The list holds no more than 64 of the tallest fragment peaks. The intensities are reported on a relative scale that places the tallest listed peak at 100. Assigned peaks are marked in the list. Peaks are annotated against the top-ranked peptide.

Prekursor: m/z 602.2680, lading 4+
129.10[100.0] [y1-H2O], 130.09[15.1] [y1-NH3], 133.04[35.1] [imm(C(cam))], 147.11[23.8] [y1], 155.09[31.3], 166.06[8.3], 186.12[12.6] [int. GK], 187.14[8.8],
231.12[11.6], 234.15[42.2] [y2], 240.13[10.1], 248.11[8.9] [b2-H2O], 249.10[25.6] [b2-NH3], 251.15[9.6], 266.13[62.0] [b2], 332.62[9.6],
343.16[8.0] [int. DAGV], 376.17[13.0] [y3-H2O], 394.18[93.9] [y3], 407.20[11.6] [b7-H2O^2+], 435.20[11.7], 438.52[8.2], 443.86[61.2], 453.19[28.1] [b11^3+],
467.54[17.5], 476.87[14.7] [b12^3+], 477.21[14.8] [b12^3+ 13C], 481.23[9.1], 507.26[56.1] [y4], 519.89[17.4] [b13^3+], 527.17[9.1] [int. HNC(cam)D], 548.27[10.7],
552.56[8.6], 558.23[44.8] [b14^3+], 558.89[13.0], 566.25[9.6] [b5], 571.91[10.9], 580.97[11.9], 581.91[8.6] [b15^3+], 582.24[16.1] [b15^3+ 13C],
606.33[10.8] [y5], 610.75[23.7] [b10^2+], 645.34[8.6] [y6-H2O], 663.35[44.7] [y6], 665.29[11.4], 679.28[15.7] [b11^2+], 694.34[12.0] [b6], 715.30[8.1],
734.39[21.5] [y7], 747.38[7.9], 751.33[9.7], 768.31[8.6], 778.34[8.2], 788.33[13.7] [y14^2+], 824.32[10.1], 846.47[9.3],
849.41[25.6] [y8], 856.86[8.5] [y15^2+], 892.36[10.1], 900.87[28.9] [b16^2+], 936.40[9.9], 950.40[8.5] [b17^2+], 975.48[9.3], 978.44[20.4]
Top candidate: HQGWGKHNC(cam)DHAEDAGVIC(cam)SK [99%]
Modifications: carbamidomethylation on C9 and carbamidomethylation on C19
Elemental formula: C99H148N34O33S2
Theoretical neutral mass: 2405.0389 Da
Precursor error: +1.6 ppm
Cleavages seen: 15 of 20
Taxon: Homo sapiens
Observed mass: 2405.043 Da

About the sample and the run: Sampled organism(s): Homo sapiens. Experimental condition: clinical group: histologically normal; time: fetal; material: liver; extract: basic reversed-phase peptide fractionation; method: basic reversed-phase fractionation, LTQ Orbitrap Elite; fraction: 16. The digestion used trypsin. Spectra were acquired by HCD fragmentation.